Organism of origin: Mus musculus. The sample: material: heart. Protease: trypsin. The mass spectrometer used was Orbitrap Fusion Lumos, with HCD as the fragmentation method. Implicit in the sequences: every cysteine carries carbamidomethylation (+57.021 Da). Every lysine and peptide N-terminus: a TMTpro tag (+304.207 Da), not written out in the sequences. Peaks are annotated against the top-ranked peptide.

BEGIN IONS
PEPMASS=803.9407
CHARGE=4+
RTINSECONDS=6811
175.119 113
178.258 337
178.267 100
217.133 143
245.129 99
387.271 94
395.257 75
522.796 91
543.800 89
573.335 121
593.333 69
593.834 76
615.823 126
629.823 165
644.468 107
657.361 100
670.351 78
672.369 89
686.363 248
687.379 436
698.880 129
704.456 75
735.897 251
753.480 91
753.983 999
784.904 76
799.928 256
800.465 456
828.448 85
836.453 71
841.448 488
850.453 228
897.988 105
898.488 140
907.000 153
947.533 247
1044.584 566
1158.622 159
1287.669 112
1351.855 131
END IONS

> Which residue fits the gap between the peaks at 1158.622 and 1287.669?
They sit 129.047 apart, and that matches glutamate (E) (residue mass 129.043).

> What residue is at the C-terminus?
Arginine, symbol R.

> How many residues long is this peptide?
Number of residues: 26.

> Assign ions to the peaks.
175.119 -> y1, 217.133 -> PF-CO internal, 245.129 -> PF internal, 387.271 -> y3, 522.796 -> y9++, 573.335 -> y5, 629.823 -> b9++, 670.351 -> y6-NH3, 686.363 -> b10++, 687.379 -> y6, 735.897 -> b11++, 799.928 -> b12++, 800.465 -> y7, 841.448 -> b13-H2O++, 850.453 -> b13++, 897.988 -> b14-H2O++, 898.488 -> b14-NH3++, 907.000 -> b14++, 947.533 -> y8, 1044.584 -> y9, 1158.622 -> y10, 1287.669 -> y11

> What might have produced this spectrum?
#1 LGDPAEYAHLVQTIIENPFLNGEVIR (99%)

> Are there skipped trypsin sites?
Count: 0.

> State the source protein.
3-hydroxyacyl-CoA dehydrogenase type-2 (Hsd17b10, O08756), residues 227 to 252.